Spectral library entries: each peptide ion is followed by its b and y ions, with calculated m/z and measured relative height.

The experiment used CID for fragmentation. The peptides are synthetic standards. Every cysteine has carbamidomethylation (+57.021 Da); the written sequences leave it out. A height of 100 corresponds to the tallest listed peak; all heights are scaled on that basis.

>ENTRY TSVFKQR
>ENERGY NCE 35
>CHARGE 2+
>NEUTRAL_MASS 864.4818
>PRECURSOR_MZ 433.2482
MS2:
175.119, 34 "y1"
189.087, 14 "b2"
288.155, 12 "b3"
289.674, 11 "y4 2+"
303.178, 31 "y2"
339.208, 89 "y5 2+"
346.192, 4 "b6 2+"
382.724, 42 "y6 2+"
563.319, 4 "b5"
578.341, 100 "y4"
677.409, 32 "y5"
691.377, 10 "b6"
764.441, 2 "y6"
//

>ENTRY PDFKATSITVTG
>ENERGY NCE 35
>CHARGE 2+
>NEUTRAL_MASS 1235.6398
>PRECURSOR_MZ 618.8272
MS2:
177.087, 3 "y2"
213.087, 5 "b2"
276.155, 5 "y3"
360.155, 5 "b3"
377.203, 8 "y4"
430.729, 7 "b8 2+"
439.253, 3 "y9 2+"
481.253, 20 "b9 2+"
488.250, 9 "b4"
490.287, 6 "y5"
512.787, 17 "y10 2+"
530.787, 43 "b10 2+"
559.287, 16 "b5"
570.301, 9 "y11 2+"
577.319, 11 "y6"
581.311, 100 "b11 2+"
660.335, 23 "b6"
678.367, 4 "y7"
747.367, 10 "b7"
749.404, 4 "y8"
860.451, 37 "b8"
877.499, 3 "y9"
961.499, 20 "b9"
1024.567, 6 "y10"
1060.567, 32 "b10"
//

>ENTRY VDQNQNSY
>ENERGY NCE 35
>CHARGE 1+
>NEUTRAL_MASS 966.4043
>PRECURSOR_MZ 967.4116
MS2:
343.161, 4 "b3"
383.156, 1 "y3"
457.204, 16 "b4"
511.215, 13 "y4"
585.263, 80 "b5"
625.258, 28 "y5"
699.306, 75 "b6"
753.316, 33 "y6"
786.338, 100 "b7"
868.343, 5 "y7"
//

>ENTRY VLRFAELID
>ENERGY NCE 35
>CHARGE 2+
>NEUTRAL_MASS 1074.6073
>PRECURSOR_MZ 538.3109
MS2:
247.129, 5 "y2"
360.213, 3 "y3"
369.261, 3 "b3"
415.250, 18 "b7 2+"
471.792, 100 "b8 2+"
489.255, 4 "y4"
516.329, 11 "b4"
587.366, 3 "b5"
707.361, 2 "y6"
716.409, 7 "b6"
829.493, 35 "b7"
863.462, 2 "y7"
942.577, 2 "b8"
//

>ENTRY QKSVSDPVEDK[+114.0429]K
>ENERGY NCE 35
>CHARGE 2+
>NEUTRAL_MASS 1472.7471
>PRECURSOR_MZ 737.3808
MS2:
344.193, 1 "b3"
389.251, 52 "y2"
443.261, 3 "b4"
504.278, 18 "y3"
543.259, 2 "b10 2+"
609.304, 11 "y10 2+"
633.320, 9 "y4"
645.320, 26 "b6"
664.328, 9 "b11 2+"
673.352, 41 "y11 2+"
829.441, 100 "y6"
841.441, 4 "b8"
944.468, 11 "y7"
970.484, 3 "b9"
1031.500, 19 "y8"
1085.511, 17 "b10"
1130.569, 5 "y9"
1217.601, 17 "y10"
//

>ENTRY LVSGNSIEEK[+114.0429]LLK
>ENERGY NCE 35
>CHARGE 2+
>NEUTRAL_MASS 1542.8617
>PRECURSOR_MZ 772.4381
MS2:
260.197, 4 "y2"
300.192, 2 "b3"
373.281, 7 "y3"
471.256, 2 "b5"
537.314, 2 "y8 2+"
558.288, 3 "b6"
586.301, 2 "b10 2+"
594.335, 3 "y9 2+"
615.419, 14 "y4"
622.846, 7 "y10 2+"
642.843, 2 "b11 2+"
666.362, 100 "y11 2+"
671.372, 3 "b7"
699.385, 2 "b12 2+"
715.896, 14 "y12 2+"
744.461, 21 "y5"
800.415, 2 "b8"
873.504, 44 "y6"
929.457, 3 "b9"
986.588, 21 "y7"
1073.620, 21 "y8"
1171.595, 5 "b10"
1187.663, 6 "y9"
1244.684, 7 "y10"
1284.679, 5 "b11"
1331.717, 25 "y11"
1397.763, 9 "b12"
//

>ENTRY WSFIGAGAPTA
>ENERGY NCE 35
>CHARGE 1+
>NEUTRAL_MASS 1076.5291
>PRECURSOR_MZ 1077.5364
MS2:
421.187, 1 "b3"
487.251, 3 "y6"
534.271, 1 "b4"
544.273, 14 "y7"
657.357, 5 "y8"
662.330, 8 "b6"
719.351, 6 "b7"
790.388, 100 "b8"
804.425, 5 "y9"
887.441, 3 "b9"
988.489, 12 "b10"
//

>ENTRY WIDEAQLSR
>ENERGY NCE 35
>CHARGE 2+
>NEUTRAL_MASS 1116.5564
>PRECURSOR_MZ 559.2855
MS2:
175.119, 3 "y1"
262.151, 9 "y2"
300.171, 19 "b2"
375.235, 9 "y3"
415.198, 5 "b3"
503.294, 15 "y4"
544.240, 8 "b4"
574.331, 13 "y5"
615.277, 4 "b5"
703.373, 9 "y6"
743.336, 3 "b6"
818.400, 100 "y7"
856.420, 5 "b7"
931.484, 6 "y8"
943.452, 3 "b8"
//

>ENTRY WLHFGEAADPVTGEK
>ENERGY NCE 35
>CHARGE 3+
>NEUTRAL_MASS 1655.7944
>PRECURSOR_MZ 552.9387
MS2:
315.676, 57 "y6 2+"
333.177, 3 "y3"
373.190, 22 "y7 2+"
385.685, 4 "b6 2+"
408.709, 5 "y8 2+"
421.203, 17 "b7 2+"
434.225, 15 "y4"
437.230, 3 "b3"
444.227, 4 "y9 2+"
456.722, 38 "b8 2+"
508.748, 1 "y10 2+"
514.235, 100 "b9 2+"
533.293, 11 "y5"
537.259, 4 "y11 2+"
562.762, 2 "b10 2+"
584.298, 3 "b4"
610.793, 1 "y12 2+"
612.296, 6 "b11 2+"
630.346, 94 "y6"
641.319, 1 "b5"
662.820, 3 "b12 2+"
679.323, 4 "y13 2+"
691.330, 2 "b13 2+"
735.865, 8 "y14 2+"
745.373, 44 "y7"
755.852, 4 "b14 2+"
770.362, 8 "b6"
816.410, 9 "y8"
841.399, 13 "b7"
887.447, 3 "y9"
912.436, 10 "b8"
1027.463, 18 "b9"
//

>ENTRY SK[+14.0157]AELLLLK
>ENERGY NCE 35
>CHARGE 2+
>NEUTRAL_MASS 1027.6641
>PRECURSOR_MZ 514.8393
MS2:
147.113, 4 "y1"
230.150, 6 "b2"
260.197, 23 "y2"
301.187, 4 "b3"
328.703, 2 "b6 2+"
373.281, 13 "y3"
385.245, 6 "b7 2+"
400.268, 1 "y7 2+"
430.230, 11 "b4"
441.787, 2 "b8 2+"
471.323, 5 "y8 2+"
486.365, 11 "y4"
543.314, 12 "b5"
599.449, 11 "y5"
656.398, 41 "b6"
728.492, 8 "y6"
769.482, 100 "b7"
799.529, 43 "y7"
882.566, 75 "b8"
//